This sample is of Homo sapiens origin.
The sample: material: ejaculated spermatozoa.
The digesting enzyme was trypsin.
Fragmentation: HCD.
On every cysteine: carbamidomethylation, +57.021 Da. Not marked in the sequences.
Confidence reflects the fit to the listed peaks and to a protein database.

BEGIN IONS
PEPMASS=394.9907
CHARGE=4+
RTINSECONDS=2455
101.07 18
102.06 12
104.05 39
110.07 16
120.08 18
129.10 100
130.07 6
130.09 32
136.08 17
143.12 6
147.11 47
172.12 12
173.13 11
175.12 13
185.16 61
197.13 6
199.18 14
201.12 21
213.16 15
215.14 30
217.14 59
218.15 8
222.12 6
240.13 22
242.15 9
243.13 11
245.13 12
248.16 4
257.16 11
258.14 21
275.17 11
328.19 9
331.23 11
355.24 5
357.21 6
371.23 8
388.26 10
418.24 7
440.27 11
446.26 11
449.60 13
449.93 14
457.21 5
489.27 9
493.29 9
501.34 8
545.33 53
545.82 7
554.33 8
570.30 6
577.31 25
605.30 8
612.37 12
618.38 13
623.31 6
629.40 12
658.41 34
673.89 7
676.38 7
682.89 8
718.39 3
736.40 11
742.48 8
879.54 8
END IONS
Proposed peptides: {"VIEKVQ[Deamidated]HIQLLQK": "confident, 99%"}
Theoretical neutral mass: 1575.9348 Da | Mass error: -0.7 ppm | Share of listed intensity explained: 47% | Protein: Fibrinogen alpha chain (FGA, P02671) | Position in protein: 145-157 | Protein's organism: Homo sapiens | Neutral mass: 1575.934 Da | Residues whose order the peaks leave open: V5-Q6
Assigned peaks: imm Q at 101.07; imm E at 102.06; imm H at 110.07; y1-H2O+ at 129.10; y1-NH3+ at 130.09; y1+ at 147.11; a2+ at 185.16; b2+ at 213.16; y2-H2O+ at 257.16; y2-NH3+ at 258.14; y2+ at 275.17; IQL internal at 355.24; EKV internal at 357.21; y3-NH3+ at 371.23; y3+ at 388.26; b7++ at 418.24; y7++ at 440.27; y12+++ at 493.29; y4+ at 501.34; y9-NH3++ at 545.82; y9++ at 554.33; y5-NH3+ at 612.37; y10++ at 618.38; y5+ at 629.40; y11-H2O++ at 673.89; y11++ at 682.89; y6+ at 742.48; y7+ at 879.54